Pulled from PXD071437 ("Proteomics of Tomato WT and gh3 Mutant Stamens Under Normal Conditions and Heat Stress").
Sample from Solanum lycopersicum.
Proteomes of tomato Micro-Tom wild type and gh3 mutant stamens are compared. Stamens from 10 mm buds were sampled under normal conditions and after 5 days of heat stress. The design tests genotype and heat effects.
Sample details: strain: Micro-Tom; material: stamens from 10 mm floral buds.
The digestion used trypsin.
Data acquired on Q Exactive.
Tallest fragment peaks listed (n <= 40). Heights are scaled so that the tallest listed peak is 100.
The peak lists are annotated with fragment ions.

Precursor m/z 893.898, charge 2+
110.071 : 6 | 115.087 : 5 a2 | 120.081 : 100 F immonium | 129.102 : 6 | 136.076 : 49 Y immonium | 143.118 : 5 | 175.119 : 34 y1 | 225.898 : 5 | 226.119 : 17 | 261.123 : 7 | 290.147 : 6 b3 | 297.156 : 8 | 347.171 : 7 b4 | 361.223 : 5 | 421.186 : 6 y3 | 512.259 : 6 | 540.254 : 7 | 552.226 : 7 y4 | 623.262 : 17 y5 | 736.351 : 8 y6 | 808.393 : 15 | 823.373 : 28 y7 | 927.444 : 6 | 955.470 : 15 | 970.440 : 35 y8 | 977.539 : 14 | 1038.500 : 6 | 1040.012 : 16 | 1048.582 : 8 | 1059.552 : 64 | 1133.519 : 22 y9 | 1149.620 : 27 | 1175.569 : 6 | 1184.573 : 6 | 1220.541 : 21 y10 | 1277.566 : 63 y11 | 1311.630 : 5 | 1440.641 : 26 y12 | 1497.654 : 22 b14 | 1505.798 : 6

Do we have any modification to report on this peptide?
No modifications to list.

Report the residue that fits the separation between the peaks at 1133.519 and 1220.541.
Observed 87.022, residue mass 87.032, matched to serine (S).

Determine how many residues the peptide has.
Residue count: 16.

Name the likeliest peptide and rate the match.
AAFGYGSYFSLAMMDR (0.99)

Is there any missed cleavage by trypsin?
None.

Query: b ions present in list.
b3, b4 and b14.

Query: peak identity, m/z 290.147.
m/z 290.147 is labelled b3, which refers to the first 3 residues (AAF), charge 1+.

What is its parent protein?
Proteasome subunit beta (LOC101249580, A0A3Q7I6A1), residues 129 to 144.